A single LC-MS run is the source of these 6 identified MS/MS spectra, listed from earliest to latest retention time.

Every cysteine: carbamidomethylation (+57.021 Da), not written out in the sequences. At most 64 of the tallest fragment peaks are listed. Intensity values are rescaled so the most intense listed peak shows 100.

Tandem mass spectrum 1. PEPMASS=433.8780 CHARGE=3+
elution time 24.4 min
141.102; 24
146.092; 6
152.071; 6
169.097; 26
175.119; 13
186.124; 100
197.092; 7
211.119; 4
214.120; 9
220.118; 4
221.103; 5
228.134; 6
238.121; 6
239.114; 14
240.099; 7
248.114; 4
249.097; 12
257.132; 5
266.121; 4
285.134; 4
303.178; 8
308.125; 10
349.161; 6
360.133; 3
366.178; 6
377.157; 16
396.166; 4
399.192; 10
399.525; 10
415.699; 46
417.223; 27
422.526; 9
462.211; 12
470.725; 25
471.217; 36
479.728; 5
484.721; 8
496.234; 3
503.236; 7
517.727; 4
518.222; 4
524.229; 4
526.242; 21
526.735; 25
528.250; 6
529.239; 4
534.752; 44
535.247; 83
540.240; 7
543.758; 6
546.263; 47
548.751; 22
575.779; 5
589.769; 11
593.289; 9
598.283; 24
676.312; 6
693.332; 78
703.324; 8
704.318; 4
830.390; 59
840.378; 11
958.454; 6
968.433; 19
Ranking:
  NVQQHFENQR - 99%
Elemental formula: C54H82N20O18 | Protein: Uncharacterized protein (RvY_07384-1, A0A1D1V1Y9) | Location: 88-97
Annotation:
141.102; 24 ?
146.092; 6 ?
152.071; 6 ?
169.097; 26 ?
175.119; 13 y1
186.124; 100 a2
197.092; 7 b2-NH3
211.119; 4 ?
214.120; 9 b2
220.118; 4 ?
221.103; 5 ?
228.134; 6 int. VQ
238.121; 6 ?
239.114; 14 ?
240.099; 7 ?
248.114; 4 ?
249.097; 12 ?
257.132; 5 ?
266.121; 4 ?
285.134; 4 int. HF
303.178; 8 y2
308.125; 10 ?
349.161; 6 ?
360.133; 3 ?
366.178; 6 ?
377.157; 16 ?
396.166; 4 ?
399.192; 10 ?
399.525; 10 ?
415.699; 46 y6++
417.223; 27 y3
422.526; 9 ?
462.211; 12 ?
470.725; 25 y7-H2O++
471.217; 36 y7-NH3++
479.728; 5 y7++
484.721; 8 ?
496.234; 3 ?
503.236; 7 ?
517.727; 4 ?
518.222; 4 ?
524.229; 4 ?
526.242; 21 ?
526.735; 25 ?
528.250; 6 y4-H2O
529.239; 4 y4-NH3
534.752; 44 y8-H2O++
535.247; 83 y8-NH3++
540.240; 7 ?
543.758; 6 y8++
546.263; 47 y4
548.751; 22 ?
575.779; 5 ?
589.769; 11 ?
593.289; 9 y9++
598.283; 24 ?
676.312; 6 ?
693.332; 78 y5
703.324; 8 ?
704.318; 4 ?
830.390; 59 y6
840.378; 11 ?
958.454; 6 y7
968.433; 19 ?

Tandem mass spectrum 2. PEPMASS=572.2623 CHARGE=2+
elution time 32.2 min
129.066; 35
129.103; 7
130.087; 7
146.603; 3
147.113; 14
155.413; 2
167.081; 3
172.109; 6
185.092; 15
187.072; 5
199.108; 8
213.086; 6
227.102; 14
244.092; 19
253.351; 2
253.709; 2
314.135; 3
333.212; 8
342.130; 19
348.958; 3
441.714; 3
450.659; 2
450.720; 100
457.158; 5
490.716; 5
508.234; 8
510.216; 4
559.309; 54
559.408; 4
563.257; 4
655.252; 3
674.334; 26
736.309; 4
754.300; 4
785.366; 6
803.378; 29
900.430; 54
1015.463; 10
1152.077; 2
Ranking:
  GADPEDPESVK - 99%
Elemental formula: C47H74N12O21 | Protein: Dipeptidyl peptidase 2 (RvY_12121-1, A0A1D1VKF5) | Location: 456-466
Annotation:
129.066; 35 b2
129.103; 7 y1-H2O
130.087; 7 y1-NH3
146.603; 3 ?
147.113; 14 y1
155.413; 2 ?
167.081; 3 ?
172.109; 6 ?
185.092; 15 int. DP-CO
187.072; 5 int. AD
199.108; 8 int. PE-CO
213.086; 6 int. DP
227.102; 14 int. PE
244.092; 19 b3
253.351; 2 ?
253.709; 2 ?
314.135; 3 int. PES
333.212; 8 y3
342.130; 19 int. DPE
348.958; 3 ?
441.714; 3 y8-H2O++
450.659; 2 ?
450.720; 100 y8++
457.158; 5 int. DPED
490.716; 5 ?
508.234; 8 y9++
510.216; 4 ?
559.309; 54 y5
559.408; 4 ?
563.257; 4 p-H2O++
655.252; 3 ?
674.334; 26 y6
736.309; 4 ?
754.300; 4 ?
785.366; 6 y7-H2O
803.378; 29 y7
900.430; 54 y8
1015.463; 10 y9
1152.077; 2 ?

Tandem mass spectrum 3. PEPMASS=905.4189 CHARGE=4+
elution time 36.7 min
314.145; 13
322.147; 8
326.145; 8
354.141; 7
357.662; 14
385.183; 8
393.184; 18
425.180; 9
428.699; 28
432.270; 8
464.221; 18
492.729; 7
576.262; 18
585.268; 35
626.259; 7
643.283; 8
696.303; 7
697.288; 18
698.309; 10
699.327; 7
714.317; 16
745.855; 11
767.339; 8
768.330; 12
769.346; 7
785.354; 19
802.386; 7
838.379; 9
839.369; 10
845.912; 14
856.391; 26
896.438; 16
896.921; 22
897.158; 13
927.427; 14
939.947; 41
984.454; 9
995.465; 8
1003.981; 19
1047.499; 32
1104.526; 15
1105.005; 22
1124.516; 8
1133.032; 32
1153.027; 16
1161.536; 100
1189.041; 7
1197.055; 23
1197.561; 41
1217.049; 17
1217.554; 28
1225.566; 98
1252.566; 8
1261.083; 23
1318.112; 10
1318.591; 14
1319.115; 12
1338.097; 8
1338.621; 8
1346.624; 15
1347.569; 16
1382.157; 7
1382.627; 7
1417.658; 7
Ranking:
  QGASQGNAAAAGNAGAGGNSQSTSINQANQESTADRTR - 99%
Elemental formula: C138H228N54O61 | Protein: Uncharacterized protein (RvY_08490-2, A0A1D1VF63) | Location: 309-346
Annotation:
314.145; 13 int. NQA
322.147; 8 ?
326.145; 8 b4-H2O
354.141; 7 ?
357.662; 14 ?
385.183; 8 ?
393.184; 18 y10+++
425.180; 9 ?
428.699; 28 ?
432.270; 8 y3
464.221; 18 ?
492.729; 7 ?
576.262; 18 ?
585.268; 35 ?
626.259; 7 b7-NH3
643.283; 8 b7
696.303; 7 b8-H2O
697.288; 18 b8-NH3
698.309; 10 ?
699.327; 7 ?
714.317; 16 b8
745.855; 11 y13++
767.339; 8 b9-H2O
768.330; 12 b9-NH3
769.346; 7 ?
785.354; 19 b9
802.386; 7 y14++
838.379; 9 b10-H2O
839.369; 10 b10-NH3
845.912; 14 y15++
856.391; 26 b10
896.438; 16 y16++
896.921; 22 ?
897.158; 13 ?
927.427; 14 b11
939.947; 41 y17++
984.454; 9 b12
995.465; 8 y18-NH3++
1003.981; 19 y18++
1047.499; 32 y19++
1104.526; 15 y20++
1105.005; 22 ?
1124.516; 8 y21-NH3++
1133.032; 32 y21++
1153.027; 16 y22-NH3++
1161.536; 100 y22++
1189.041; 7 ?
1197.055; 23 y23++
1197.561; 41 y23++ 13C
1217.049; 17 y24-NH3++
1217.554; 28 y24-NH3++ 13C
1225.566; 98 y24++
1252.566; 8 y25-NH3++
1261.083; 23 y25++
1318.112; 10 y26++
1318.591; 14 ?
1319.115; 12 ?
1338.097; 8 y27-NH3++
1338.621; 8 ?
1346.624; 15 y27++
1347.569; 16 ?
1382.157; 7 y28++
1382.627; 7 ?
1417.658; 7 y29++

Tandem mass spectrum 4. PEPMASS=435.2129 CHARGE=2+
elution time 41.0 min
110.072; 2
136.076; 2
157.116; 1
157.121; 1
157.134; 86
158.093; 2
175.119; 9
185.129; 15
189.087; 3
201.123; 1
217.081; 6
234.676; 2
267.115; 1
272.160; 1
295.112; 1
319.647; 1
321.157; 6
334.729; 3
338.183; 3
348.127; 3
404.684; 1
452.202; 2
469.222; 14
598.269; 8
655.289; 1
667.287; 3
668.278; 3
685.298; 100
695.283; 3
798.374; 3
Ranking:
  AISEMYR - 99%
Elemental formula: C37H60N10O12S | Protein: Vitellogenin (RvY_01318-1, A0A1D1UN12) | Location: 897-903
Annotation:
110.072; 2 ?
136.076; 2 imm Y
157.116; 1 ?
157.121; 1 ?
157.134; 86 a2
158.093; 2 y1-NH3
175.119; 9 y1
185.129; 15 b2
189.087; 3 int. SE-CO
201.123; 1 int. IS
217.081; 6 int. SE
234.676; 2 ?
267.115; 1 int. MY-CO
272.160; 1 b3
295.112; 1 int. MY
319.647; 1 ?
321.157; 6 y2-NH3
334.729; 3 ?
338.183; 3 y2
348.127; 3 ?
404.684; 1 ?
452.202; 2 ?
469.222; 14 y3
598.269; 8 y4
655.289; 1 ?
667.287; 3 y5-H2O
668.278; 3 ?
685.298; 100 y5
695.283; 3 ?
798.374; 3 y6

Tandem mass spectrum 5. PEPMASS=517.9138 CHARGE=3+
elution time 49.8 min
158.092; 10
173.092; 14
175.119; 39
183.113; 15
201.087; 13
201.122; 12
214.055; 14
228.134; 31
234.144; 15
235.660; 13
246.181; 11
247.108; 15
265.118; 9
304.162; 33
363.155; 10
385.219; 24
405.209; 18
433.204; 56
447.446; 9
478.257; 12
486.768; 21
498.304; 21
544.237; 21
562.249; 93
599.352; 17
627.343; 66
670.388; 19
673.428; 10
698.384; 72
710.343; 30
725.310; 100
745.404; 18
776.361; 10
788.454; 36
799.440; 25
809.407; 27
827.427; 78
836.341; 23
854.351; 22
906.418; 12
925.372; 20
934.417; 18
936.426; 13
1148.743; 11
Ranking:
  IRDIEAEYEEER - 99%
Elemental formula: C65H102N18O26 | Protein: Paramyosin (RvY_15115-1, A0A1D1VXA4) | Location: 739-750
Annotation:
158.092; 10 y1-NH3
173.092; 14 int. EA-CO
175.119; 39 y1
183.113; 15 ?
201.087; 13 int. EA
201.122; 12 ?
214.055; 14 ?
228.134; 31 ?
234.144; 15 ?
235.660; 13 ?
246.181; 11 ?
247.108; 15 ?
265.118; 9 ?
304.162; 33 y2
363.155; 10 y5++
385.219; 24 b3
405.209; 18 b7-H2O++
433.204; 56 y3
447.446; 9 ?
478.257; 12 ?
486.768; 21 ?
498.304; 21 b4
544.237; 21 y4-H2O
562.249; 93 y4
599.352; 17 a5
627.343; 66 b5
670.388; 19 a6
673.428; 10 ?
698.384; 72 b6
710.343; 30 ?
725.310; 100 y5
745.404; 18 ?
776.361; 10 ?
788.454; 36 ?
799.440; 25 ?
809.407; 27 b7-H2O
827.427; 78 b7
836.341; 23 y6-H2O
854.351; 22 y6
906.418; 12 ?
925.372; 20 ?
934.417; 18 ?
936.426; 13 ?
1148.743; 11 ?

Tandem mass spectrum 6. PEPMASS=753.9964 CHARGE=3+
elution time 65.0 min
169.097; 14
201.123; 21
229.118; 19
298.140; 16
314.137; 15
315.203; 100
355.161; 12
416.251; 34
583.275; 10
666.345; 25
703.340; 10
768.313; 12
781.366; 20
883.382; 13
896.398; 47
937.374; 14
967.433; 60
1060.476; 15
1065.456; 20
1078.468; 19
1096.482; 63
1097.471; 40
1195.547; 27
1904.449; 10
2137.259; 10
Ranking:
  ETTYSEGPAEVEADDSYTPAK - 99%
Elemental formula: C96H142N22O41 | Protein: Uncharacterized protein (RvY_08641-1, A0A1D1VB77) | Location: 65-85
Annotation:
169.097; 14 int. PA
201.123; 21 y2-NH3
229.118; 19 int. EV
298.140; 16 int. PAE
314.137; 15 b3-H2O
315.203; 100 y3
355.161; 12 int. EGPA
416.251; 34 y4
583.275; 10 ?
666.345; 25 y6
703.340; 10 ?
768.313; 12 b7
781.366; 20 y7
883.382; 13 y17++
896.398; 47 y8
937.374; 14 ?
967.433; 60 y9
1060.476; 15 ?
1065.456; 20 b10
1078.468; 19 y10-H2O
1096.482; 63 y10
1097.471; 40 ?
1195.547; 27 y11
1904.449; 10 ?
2137.259; 10 ?

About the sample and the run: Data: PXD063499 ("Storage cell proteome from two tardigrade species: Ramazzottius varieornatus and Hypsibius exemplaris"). Species listed for the study: Ramazzottius varieornatus and Hypsibius exemplaris. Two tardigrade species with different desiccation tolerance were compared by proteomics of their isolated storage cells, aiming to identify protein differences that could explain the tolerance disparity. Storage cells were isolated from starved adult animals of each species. Sample conditions: material: storage cells; treatment: starved 48 h. The proteins underwent trypsin digestion. Spectra were acquired by HCD fragmentation; the instrument was Orbitrap Exploris 480.